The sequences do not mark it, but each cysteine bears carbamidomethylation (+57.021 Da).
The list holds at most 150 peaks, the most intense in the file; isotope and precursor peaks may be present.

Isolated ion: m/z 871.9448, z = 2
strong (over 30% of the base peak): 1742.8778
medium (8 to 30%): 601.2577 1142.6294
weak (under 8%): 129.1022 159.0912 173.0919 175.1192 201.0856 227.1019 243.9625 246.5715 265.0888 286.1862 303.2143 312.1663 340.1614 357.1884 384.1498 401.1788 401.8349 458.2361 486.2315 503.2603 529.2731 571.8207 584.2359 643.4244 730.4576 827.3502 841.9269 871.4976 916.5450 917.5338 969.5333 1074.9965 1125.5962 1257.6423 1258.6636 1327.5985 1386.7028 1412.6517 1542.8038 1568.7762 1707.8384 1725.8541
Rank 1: AEREDPEWSLNIKR
Confidence: 0.90
Mods: none
Formula: C75H119N23O25
Theoretical neutral mass: 1741.8747 Da
Matched intensity: 92%
Bonds covered: 10 of 13
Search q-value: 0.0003
From protein: Vitellogenin (NEMVEDRAFT_v1g205229, A7S177)
Location: 192-205
Fragment ions:
- 159.0912: imm W
- 173.0919: a2
- 175.1192: y1
- 201.0856: b2
- 286.1862: y2-NH3
- 303.2143: y2
- 340.1614: b3-NH3
- 357.1884: b3
- 401.1788: int RED
- 458.2361: a4
- 486.2315: b4
- 571.8207: y9²⁺
- 584.2359: b5-NH3
- 601.2577: b5
- 643.4244: y5
- 730.4576: y6
- 827.3502: b7
- 916.5450: y7
- 1125.5962: y9-NH3
- 1142.6294: y9
- 1327.5985: b11
- 1386.7028: y11
- 1542.8038: y12
- 1568.7762: b13
- 1742.8778: prec

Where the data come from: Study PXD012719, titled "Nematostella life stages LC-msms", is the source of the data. The biological source of the sample is Nematostella vectensis. Enzymatic digestion was performed using trypsin. MS used: Q Exactive. Charge deconvolution was applied to those fragments whose charge was readable.